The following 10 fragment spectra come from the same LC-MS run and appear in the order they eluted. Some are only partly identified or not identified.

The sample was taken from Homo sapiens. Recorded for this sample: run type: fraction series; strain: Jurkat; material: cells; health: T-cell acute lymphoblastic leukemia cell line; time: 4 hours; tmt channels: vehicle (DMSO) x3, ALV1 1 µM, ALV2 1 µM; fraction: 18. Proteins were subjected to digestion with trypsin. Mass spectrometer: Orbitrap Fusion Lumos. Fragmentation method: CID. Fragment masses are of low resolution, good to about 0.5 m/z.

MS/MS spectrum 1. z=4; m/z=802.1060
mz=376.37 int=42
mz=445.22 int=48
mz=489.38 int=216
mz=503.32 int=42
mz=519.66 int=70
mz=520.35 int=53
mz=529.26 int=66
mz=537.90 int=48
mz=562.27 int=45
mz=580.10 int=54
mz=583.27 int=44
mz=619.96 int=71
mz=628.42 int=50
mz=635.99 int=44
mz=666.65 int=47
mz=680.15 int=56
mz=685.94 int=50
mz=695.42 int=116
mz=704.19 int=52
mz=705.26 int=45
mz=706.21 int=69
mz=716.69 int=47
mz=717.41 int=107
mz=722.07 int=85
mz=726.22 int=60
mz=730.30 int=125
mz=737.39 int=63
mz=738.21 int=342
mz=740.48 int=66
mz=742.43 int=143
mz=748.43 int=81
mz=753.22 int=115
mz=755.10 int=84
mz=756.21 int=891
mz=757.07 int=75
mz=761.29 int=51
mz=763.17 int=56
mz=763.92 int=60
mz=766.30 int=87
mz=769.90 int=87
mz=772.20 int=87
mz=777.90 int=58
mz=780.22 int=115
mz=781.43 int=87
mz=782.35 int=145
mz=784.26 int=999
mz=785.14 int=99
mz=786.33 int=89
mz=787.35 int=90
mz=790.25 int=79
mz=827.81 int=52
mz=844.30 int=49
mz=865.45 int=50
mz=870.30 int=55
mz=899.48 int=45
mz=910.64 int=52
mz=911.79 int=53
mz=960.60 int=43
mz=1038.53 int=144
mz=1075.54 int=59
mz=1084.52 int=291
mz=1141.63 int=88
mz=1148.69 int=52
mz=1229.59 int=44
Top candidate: [TMT6plex]-QSSYSQQPYNNQGQQQNMESSGSQ[Deamidated]GGR (confidence 55%) / [TMT6plex]-QSSYSQQPYNNQGQQQN[Deamidated]MESSGSQGGR (confidence 10%) / other (confidence 35%)
These differ only in where the modification sits.
Peaks accounted for, assuming the first: {"562.27": "y6", "865.45": "y9", "1084.52": "y20++", "1148.69": "y21++", "445.22": "b2", "695.42": "b4", "782.35": "b5", "910.64": "b6", "1038.53": "b7"}

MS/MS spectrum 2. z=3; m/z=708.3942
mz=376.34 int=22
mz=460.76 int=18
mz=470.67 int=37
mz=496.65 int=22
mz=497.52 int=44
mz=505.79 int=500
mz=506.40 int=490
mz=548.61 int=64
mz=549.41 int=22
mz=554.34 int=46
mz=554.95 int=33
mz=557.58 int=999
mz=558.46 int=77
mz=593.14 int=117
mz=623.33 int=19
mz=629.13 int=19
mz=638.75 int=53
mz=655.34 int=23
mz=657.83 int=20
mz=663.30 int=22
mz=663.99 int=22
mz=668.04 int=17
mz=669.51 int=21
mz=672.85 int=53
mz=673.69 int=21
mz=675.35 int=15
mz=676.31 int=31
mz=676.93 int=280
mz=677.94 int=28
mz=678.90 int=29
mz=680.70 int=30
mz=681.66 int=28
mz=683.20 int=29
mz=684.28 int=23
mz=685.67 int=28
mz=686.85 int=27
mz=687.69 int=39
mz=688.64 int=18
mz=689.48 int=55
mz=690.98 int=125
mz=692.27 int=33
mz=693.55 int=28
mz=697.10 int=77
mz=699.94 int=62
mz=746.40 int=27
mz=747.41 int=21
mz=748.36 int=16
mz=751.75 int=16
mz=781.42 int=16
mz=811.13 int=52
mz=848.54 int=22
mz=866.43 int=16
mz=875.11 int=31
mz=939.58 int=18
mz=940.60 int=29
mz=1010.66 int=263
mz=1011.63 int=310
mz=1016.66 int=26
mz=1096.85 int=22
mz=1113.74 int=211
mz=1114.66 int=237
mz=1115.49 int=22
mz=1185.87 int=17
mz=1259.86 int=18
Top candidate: K[TMT6plex]PPAMGQAPPATNEQK[TMT6plex] (confidence 95%)
Bonds covered: 6 of 15 | Order not shown by the fragments: K1-M5, G6-Q7, P10-A11, T12-Q15
Peaks accounted for: {"376.34": "y1", "848.54": "y5", "1016.66": "y7", "1113.74": "y8", "557.58": "y8++", "593.14": "y9++", "685.67": "y11++", "1010.66": "b8", "505.79": "b8++", "554.34": "b9++"}

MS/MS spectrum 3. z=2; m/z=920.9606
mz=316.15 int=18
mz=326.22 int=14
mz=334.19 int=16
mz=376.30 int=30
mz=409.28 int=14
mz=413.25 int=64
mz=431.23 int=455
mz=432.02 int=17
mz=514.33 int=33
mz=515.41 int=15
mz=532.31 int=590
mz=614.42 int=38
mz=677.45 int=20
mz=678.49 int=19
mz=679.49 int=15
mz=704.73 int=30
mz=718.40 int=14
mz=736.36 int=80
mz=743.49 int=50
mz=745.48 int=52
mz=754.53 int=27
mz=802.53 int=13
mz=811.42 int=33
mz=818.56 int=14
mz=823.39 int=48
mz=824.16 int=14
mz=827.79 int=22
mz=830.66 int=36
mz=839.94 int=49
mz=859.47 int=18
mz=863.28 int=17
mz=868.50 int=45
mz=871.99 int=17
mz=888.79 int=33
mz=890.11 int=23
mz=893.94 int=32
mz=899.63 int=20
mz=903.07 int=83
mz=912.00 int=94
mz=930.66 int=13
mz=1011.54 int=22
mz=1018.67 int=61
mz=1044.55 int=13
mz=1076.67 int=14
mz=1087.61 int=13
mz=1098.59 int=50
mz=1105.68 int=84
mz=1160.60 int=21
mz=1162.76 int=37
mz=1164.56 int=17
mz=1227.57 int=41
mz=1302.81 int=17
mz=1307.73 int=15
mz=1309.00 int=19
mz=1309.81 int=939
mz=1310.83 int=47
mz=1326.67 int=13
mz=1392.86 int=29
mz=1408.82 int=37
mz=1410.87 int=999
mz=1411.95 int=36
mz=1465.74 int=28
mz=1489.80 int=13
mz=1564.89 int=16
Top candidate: [TMT6plex]-ATLVESSTSGFTPGGGGS (confidence 99%)
Bonds covered: 10 of 17 | Order not shown by the fragments: A1-V4, S7-T8, G15-S18
Peaks accounted for: {"334.19": "y5", "431.23": "y6", "532.31": "y7", "736.36": "y9", "823.39": "y10", "1011.54": "y12", "1098.59": "y13", "1227.57": "y14", "614.42": "b4", "743.49": "b5", "830.66": "b6", "1018.67": "b8", "1105.68": "b9", "1162.76": "b10", "1309.81": "b11", "1410.87": "b12", "1564.89": "b14", "413.25": "y6-H2O", "514.33": "y7-H2O", "1392.86": "b12-H2O", "912.00": "precursor-H2O++", "1310.83": "b11 isotope", "1411.95": "b12 isotope"}

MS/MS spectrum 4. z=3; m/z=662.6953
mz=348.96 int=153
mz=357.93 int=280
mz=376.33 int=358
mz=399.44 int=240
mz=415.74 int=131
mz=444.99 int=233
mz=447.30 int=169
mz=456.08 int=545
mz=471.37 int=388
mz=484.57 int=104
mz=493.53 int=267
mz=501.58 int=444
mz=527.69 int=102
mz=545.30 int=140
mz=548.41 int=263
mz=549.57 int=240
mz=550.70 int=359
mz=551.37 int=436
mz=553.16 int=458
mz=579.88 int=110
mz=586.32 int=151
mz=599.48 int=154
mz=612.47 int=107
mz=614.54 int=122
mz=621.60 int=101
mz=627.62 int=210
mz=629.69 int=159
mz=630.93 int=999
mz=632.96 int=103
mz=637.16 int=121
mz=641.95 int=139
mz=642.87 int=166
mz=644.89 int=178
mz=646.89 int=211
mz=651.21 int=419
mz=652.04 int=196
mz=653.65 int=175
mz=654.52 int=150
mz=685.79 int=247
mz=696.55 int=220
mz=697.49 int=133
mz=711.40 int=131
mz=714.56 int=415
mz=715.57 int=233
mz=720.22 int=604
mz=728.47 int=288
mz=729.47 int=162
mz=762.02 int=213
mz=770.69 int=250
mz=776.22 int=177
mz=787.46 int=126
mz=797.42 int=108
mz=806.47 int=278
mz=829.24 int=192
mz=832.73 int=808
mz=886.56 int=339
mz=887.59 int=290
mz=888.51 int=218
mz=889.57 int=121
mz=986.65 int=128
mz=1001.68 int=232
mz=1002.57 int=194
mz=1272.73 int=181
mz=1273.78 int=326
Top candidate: [TMT6plex]-GDINVC[Carbamidomethyl]IVGDPS[Dehydrated]TAK[TMT6plex] (confidence 80%) / [TMT6plex]-GDINVC[Carbamidomethyl]IVGDPST[Dehydrated]AK[TMT6plex] (confidence 10%)
These differ only in where the modification sits.
Peaks accounted for, assuming the first: {"376.33": "y1", "447.30": "y2", "548.41": "y3", "714.56": "y5", "357.93": "y5++", "886.56": "y7", "493.53": "y8++", "728.47": "b5", "1001.68": "b7", "501.58": "b7++", "550.70": "b8++", "1272.73": "b10", "637.16": "b10++", "720.22": "b12++", "770.69": "b13++", "715.57": "y5 isotope", "729.47": "b5 isotope"}

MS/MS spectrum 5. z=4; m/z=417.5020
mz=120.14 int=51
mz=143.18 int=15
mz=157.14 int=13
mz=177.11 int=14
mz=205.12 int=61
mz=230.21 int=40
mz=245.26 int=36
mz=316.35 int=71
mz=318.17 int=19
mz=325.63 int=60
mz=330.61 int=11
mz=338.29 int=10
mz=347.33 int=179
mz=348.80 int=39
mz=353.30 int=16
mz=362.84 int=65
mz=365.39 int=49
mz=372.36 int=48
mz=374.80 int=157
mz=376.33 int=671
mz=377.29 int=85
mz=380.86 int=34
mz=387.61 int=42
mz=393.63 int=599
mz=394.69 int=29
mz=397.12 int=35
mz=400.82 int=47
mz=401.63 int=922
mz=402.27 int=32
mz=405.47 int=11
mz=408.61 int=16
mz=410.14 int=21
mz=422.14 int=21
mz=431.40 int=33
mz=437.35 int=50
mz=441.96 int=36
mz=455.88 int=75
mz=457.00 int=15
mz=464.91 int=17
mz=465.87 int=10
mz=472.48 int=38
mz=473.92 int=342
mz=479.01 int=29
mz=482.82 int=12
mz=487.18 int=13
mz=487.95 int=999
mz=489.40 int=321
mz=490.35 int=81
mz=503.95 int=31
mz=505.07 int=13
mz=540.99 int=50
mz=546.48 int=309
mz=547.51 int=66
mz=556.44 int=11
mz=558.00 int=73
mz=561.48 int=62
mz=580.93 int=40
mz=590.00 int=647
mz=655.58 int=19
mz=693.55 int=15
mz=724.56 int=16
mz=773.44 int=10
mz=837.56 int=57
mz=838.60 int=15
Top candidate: [TMT6plex]-M[Oxidation]LPHLHFGLK[TMT6plex] (confidence 99%)
Bonds covered: 7 of 9 | Order not shown by the fragments: M1-P3
Peaks accounted for: {"376.33": "y1", "489.40": "y2", "245.26": "y2++", "546.48": "y3", "347.33": "y4++", "540.99": "y7++", "362.84": "b4++", "837.56": "b5", "487.95": "b6++", "561.48": "b7++", "374.80": "b7+++", "393.63": "y8+++ or b8+++", "120.14": "immonium F", "547.51": "y3 isotope", "838.60": "b5 isotope"}

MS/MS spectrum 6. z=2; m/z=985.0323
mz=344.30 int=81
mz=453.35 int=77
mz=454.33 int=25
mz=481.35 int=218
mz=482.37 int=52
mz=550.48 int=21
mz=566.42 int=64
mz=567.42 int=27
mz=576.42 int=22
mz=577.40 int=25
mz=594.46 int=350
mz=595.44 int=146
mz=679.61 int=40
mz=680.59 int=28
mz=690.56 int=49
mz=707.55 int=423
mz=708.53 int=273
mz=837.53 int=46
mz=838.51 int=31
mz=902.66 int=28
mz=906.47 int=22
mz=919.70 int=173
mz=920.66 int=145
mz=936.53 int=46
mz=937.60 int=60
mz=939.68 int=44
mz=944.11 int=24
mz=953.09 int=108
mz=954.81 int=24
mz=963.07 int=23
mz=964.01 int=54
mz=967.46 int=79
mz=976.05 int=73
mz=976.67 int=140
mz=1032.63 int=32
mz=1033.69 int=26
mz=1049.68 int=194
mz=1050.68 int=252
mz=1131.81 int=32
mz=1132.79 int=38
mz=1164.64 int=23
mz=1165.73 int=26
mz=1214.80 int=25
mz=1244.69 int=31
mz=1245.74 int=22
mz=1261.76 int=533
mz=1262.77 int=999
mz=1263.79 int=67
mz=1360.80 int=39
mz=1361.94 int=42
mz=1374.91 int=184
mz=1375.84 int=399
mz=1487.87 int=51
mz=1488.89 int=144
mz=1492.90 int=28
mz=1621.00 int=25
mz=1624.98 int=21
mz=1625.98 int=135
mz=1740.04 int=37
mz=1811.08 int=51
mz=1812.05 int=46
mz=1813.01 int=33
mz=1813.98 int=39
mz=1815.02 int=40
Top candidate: [TMT6plex]-NHLLPDIVTC[Carbamidomethyl]VQSSR at M+1 (confidence 99%)
Bonds covered: 8 of 14 | Order not shown by the fragments: T9-R15
Peaks accounted for: {"837.53": "y7", "936.53": "y8", "1049.68": "y9", "1164.64": "y10", "1261.76": "y11", "1374.91": "y12", "1487.87": "y13", "1624.98": "y14", "344.30": "b1", "481.35": "b2", "594.46": "b3", "707.55": "b4", "919.70": "b6", "1131.81": "b8", "1244.69": "y11-NH3", "577.40": "b3-NH3", "690.56": "b4-NH3", "902.66": "b6-NH3", "1214.80": "b9-H2O", "1375.84": "b10-NH3", "453.35": "a2", "679.61": "a4", "482.37": "b2 isotope", "595.44": "b3 isotope", "838.51": "y7 isotope", "1245.74": "y11-NH3 isotope"}

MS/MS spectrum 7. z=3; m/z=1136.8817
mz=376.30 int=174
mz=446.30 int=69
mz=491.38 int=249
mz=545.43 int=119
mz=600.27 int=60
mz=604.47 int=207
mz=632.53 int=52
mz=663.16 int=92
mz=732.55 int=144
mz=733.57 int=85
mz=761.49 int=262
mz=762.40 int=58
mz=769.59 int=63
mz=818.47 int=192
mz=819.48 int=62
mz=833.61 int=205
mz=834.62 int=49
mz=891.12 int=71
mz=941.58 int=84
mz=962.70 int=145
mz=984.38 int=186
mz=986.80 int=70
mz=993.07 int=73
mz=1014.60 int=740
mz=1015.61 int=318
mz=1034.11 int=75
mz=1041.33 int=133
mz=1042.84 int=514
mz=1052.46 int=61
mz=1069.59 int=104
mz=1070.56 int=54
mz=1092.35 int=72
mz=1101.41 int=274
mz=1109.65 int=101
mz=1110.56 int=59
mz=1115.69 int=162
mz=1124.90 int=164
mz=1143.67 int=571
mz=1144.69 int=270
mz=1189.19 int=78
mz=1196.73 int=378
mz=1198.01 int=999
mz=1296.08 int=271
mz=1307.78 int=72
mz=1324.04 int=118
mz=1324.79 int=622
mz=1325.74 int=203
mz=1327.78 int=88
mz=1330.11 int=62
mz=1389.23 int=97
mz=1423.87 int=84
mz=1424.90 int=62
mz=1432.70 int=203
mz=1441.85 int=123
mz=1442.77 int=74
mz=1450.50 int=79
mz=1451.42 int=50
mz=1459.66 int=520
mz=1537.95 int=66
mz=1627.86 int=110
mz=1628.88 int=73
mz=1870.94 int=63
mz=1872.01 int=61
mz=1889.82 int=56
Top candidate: [TMT6plex]-SEVSEGPVEPSNWDQNVQ[Deamidated]SM[Oxidation]ETQIDK[TMT6plex] (confidence 30%) / [TMT6plex]-SEVSEGPVEPSN[Deamidated]WDQNVQSM[Oxidation]ETQIDK[TMT6plex] (confidence 20%) / [TMT6plex]-SEVSEGPVEPSNWDQNVQSM[Oxidation]ETQIDK[TMT6plex] at M+1 (confidence 20%) / [TMT6plex]-SEVSEGPVEPSNWDQ[Deamidated]NVQSM[Oxidation]ETQIDK[TMT6plex] (confidence 15%)
Peaks accounted for, assuming the first: {"376.30": "y1", "491.38": "y2", "604.47": "y3", "732.55": "y4", "833.61": "y5", "962.70": "y6", "1109.65": "y7", "1196.73": "y8", "1325.74": "y9", "1041.33": "y15++", "1198.01": "y18++", "1296.08": "y20++", "1324.79": "y21++", "1389.23": "y22++", "1432.70": "y23++", "446.30": "b2", "545.43": "b3", "632.53": "b4", "761.49": "b5", "818.47": "b6", "1014.60": "b8", "1143.67": "b9", "1327.78": "b11", "1441.85": "b12", "1627.86": "b13", "1870.94": "b15", "993.07": "b16++", "1042.84": "b17++", "1459.66": "b24++", "1307.78": "y9-H2O", "1189.19": "y18-H2O++", "1537.95": "y25-H2O++", "1330.11": "b22-H2O++", "1115.69": "a9", "984.38": "y14++ or b16-H2O++", "1423.87": "y23-H2O++ or b12-H2O", "733.57": "y4 isotope", "762.40": "b5 isotope", "819.48": "b6 isotope", "834.62": "y5 isotope", "1015.61": "b8 isotope", "1110.56": "y7 isotope", "1144.69": "b9 isotope", "1442.77": "b12 isotope", "1628.88": "b13 isotope", "1872.01": "b15 isotope"}

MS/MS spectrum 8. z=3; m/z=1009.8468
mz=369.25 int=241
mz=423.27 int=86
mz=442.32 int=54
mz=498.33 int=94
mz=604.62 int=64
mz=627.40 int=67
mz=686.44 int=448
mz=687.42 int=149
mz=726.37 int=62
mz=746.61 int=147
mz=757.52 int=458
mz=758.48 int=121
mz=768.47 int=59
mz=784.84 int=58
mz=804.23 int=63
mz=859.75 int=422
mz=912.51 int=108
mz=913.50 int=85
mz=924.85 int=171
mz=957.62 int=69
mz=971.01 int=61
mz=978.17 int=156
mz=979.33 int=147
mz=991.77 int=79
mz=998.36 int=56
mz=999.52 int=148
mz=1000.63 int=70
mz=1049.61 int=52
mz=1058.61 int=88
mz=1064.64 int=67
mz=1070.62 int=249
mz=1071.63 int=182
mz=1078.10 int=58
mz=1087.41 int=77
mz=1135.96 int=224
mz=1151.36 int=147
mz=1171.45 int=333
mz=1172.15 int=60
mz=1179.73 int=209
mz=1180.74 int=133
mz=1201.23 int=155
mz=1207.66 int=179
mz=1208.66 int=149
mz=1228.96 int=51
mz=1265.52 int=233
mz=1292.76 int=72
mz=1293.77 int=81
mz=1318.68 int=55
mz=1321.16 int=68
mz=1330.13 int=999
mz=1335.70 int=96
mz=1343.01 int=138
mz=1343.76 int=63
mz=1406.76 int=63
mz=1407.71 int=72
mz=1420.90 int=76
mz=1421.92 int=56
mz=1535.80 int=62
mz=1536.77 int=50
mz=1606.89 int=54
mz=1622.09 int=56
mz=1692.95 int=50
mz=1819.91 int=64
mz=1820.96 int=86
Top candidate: [TMT6plex]-IVEDAPPIDLQ[Deamidated]AEAQHASGEVEEPPR (confidence 95%)
Bonds covered: 19 of 25 | Order not shown by the fragments: E3-D4, P6-I8, G19-E20, P24-R26
Peaks accounted for: {"369.25": "y3", "498.33": "y4", "627.40": "y5", "726.37": "y6", "912.51": "y8", "999.52": "y9", "1070.62": "y10", "1207.66": "y11", "1335.70": "y12", "1406.76": "y13", "1535.80": "y14", "768.47": "y14++", "1606.89": "y15", "804.23": "y15++", "924.85": "y17++", "1135.96": "y21++", "1171.45": "y22++", "1293.77": "y24++", "1343.01": "y25++", "442.32": "b2", "686.44": "b4", "757.52": "b5", "1064.64": "b8", "1179.73": "b9", "1292.76": "b10", "1622.09": "b13", "1692.95": "b14", "1820.96": "b15", "1058.61": "b18++", "1201.23": "b21++", "1265.52": "b22++", "1330.13": "b23++", "1318.68": "y12-NH3", "859.75": "y16-H2O++", "1049.61": "b18-H2O++", "1078.10": "b19-H2O++", "687.42": "b4 isotope", "758.48": "b5 isotope", "1000.63": "y9 isotope", "1071.63": "y10 isotope", "1180.74": "b9 isotope", "1208.66": "y11 isotope", "1536.77": "y14 isotope"}

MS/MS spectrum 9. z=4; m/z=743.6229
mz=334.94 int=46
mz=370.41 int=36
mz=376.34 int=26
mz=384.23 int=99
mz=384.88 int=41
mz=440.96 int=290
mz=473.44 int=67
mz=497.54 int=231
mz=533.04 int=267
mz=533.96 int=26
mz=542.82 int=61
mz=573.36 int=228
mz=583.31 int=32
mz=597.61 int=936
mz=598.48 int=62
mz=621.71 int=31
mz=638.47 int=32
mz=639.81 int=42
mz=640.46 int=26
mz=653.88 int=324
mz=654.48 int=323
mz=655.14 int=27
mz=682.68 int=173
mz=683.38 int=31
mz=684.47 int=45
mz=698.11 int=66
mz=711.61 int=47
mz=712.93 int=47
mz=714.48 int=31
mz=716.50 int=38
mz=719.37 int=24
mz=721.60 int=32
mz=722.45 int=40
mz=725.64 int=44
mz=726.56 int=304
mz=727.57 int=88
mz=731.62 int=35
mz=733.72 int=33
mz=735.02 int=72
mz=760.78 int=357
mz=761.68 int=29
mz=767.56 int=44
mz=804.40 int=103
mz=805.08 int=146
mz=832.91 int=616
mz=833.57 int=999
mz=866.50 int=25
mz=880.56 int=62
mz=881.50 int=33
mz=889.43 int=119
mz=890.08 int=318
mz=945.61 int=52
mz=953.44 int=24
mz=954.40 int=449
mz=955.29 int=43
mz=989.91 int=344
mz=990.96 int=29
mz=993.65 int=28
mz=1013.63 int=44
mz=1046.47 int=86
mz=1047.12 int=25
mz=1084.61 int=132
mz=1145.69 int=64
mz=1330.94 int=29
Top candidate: [TMT6plex]-HTAEVLLAEIGRPPGPEMEYC[Carbamidomethyl]TDR at M+1 (confidence 90%)
Bonds covered: 9 of 23 | Order not shown by the fragments: H1-V5, P13-E19, Y20-R24
Peaks accounted for: {"714.48": "y5", "726.56": "y12++", "804.40": "y13++", "832.91": "y14++", "889.43": "y15++", "954.40": "y16++", "989.91": "y17++", "767.56": "b5", "384.23": "b5++", "880.56": "b6", "440.96": "b6++", "993.65": "b7", "497.54": "b7++", "533.04": "b8++", "597.61": "b9++", "653.88": "b10++", "682.68": "b11++", "760.78": "b12++", "1046.47": "y18++ or b8-H2O", "881.50": "b6 isotope"}

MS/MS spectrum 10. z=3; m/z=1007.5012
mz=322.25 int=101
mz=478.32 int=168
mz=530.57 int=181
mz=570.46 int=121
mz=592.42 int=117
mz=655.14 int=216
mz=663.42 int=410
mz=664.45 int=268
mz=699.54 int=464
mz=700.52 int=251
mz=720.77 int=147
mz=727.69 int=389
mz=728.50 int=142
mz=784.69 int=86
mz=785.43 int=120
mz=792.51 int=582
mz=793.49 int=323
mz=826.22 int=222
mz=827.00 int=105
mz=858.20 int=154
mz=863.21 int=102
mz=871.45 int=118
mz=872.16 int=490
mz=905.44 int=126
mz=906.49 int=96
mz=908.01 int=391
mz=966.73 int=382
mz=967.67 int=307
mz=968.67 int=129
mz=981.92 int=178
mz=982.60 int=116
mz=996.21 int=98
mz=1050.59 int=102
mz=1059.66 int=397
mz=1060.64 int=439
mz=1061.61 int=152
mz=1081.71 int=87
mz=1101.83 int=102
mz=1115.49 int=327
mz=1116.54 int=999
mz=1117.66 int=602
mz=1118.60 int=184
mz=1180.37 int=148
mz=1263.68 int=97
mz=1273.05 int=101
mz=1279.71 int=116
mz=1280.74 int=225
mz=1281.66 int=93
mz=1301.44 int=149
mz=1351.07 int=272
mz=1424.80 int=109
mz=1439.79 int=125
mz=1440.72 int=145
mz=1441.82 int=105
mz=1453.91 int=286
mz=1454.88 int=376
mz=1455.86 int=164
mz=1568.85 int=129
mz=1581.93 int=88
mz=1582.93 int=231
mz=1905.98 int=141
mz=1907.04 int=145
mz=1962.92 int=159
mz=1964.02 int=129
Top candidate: [TMT6plex]-LQVEPAVDTS[Formyl]GVQC[Carbamidomethyl]YGPGIEGQGVFR (confidence 55%) / [TMT6plex]-LQVEPAVDT[Formyl]SGVQC[Carbamidomethyl]YGPGIEGQGVFR (confidence 35%)
These differ only in where the modification sits.
Peaks accounted for, assuming the first: {"322.25": "y2", "478.32": "y4", "663.42": "y6", "792.51": "y7", "905.44": "y8", "1059.66": "y10", "530.57": "y10++", "1116.54": "y11", "1279.71": "y12", "1439.79": "y13", "720.77": "y13++", "784.69": "y14++", "570.46": "b3", "699.54": "b4", "966.73": "b7", "1081.71": "b8", "1453.91": "b12", "727.69": "b12++", "1581.93": "b13", "871.45": "b14++", "981.92": "b16++", "1115.49": "b19++", "1280.74": "b10-NH3", "700.52": "b4 isotope", "793.49": "y7 isotope", "1117.66": "y11 isotope", "1281.66": "b10-NH3 isotope"}